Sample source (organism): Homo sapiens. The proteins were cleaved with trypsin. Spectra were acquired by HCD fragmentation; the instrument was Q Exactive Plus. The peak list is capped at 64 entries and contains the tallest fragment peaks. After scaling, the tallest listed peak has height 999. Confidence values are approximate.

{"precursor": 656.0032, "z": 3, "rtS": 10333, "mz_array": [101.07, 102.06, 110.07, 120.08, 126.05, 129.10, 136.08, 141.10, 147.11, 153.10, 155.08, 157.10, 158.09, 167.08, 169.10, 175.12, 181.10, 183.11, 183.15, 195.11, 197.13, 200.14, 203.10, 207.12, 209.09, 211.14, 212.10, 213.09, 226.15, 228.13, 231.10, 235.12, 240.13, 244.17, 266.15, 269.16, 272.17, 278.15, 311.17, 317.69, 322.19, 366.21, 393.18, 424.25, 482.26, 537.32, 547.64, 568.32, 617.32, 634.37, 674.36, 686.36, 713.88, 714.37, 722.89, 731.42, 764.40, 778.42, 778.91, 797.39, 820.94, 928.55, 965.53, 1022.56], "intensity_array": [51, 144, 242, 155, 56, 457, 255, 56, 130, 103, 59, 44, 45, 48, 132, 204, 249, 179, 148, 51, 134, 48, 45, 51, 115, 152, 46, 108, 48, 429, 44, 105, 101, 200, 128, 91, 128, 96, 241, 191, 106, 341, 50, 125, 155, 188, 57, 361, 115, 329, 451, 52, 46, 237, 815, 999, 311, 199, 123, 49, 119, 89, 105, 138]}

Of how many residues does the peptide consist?
It has 19 residues.

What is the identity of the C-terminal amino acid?
Residue: arginine (R).

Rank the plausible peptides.
AGVLT[+79.9663]PPDLGPHPPPPAPR, 0.99

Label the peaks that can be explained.
m/z 101.07: a2
m/z 110.07: immonium H
m/z 129.10: int(GV-CO)
m/z 141.10: int(PA-CO)
m/z 155.08: int(GP)
m/z 157.10: int(GV)
m/z 158.09: y1-NH3
m/z 169.10: int(PA)
m/z 175.12: y1
m/z 195.11: int(PP)
m/z 200.14: a3
m/z 207.12: int(PH-CO)
m/z 213.09: int(PD)
m/z 228.13: b3
m/z 235.12: int(PH)
m/z 266.15: int(PPA)
m/z 269.16: y5++
m/z 272.17: y2
m/z 317.69: y6++
m/z 366.21: y7++
m/z 424.25: b5-H3PO4
m/z 537.32: y5
m/z 568.32: y11++
m/z 634.37: y6
m/z 674.36: y13++
m/z 713.88: y14-H2O++
m/z 722.89: y14++
m/z 731.42: y7
m/z 764.40: y15-H3PO4++
m/z 820.94: y16-H3PO4++
m/z 965.53: y9
m/z 1022.56: y10

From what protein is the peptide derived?
Protein capicua homolog (CIC, Q96RK0), residues 670 to 688.